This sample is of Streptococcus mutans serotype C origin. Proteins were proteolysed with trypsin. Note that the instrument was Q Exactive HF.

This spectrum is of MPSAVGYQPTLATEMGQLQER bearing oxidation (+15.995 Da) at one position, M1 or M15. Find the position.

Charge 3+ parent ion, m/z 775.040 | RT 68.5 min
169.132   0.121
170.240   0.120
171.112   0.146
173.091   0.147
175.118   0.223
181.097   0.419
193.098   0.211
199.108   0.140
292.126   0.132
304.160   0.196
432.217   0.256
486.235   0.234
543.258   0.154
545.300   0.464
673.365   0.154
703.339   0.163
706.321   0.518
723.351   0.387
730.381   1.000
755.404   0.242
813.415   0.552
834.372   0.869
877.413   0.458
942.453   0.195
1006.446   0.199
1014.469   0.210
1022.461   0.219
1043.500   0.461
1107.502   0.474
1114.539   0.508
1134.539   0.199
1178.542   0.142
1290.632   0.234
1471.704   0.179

M15 bears the modification, and the peptide is MPSAVGYQPTLATEM(ox)GQLQER. Looking at b7 at 706.321, b8 at 834.372 and y9 at 1107.502, the match is with M15, not with M1.

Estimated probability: 99%
Labelled peaks: y1 +R 175.118; y2 +E 304.160; y3 +Q 432.217; y4 +L 545.300; y5 +Q 673.365; y6 +G 730.381; y7 +M(ox) 877.413; y8 +E 1006.446; y9 +T 1107.502; y10 +A 1178.542; b5 486.235; b6 +G 543.258; b7 +Y 706.321; b8 +Q 834.372; y7-CH4SO 813.415; y8-CH4SO 942.453; y9-CH4SO 1043.500; y10-CH4SO 1114.539; y13-H2O 1471.704; b10-H2O 1014.469; internal-AV 171.112; internal-AT 173.091; internal-PT-H2O 181.097; internal-PT 199.108; internal-YQ 292.126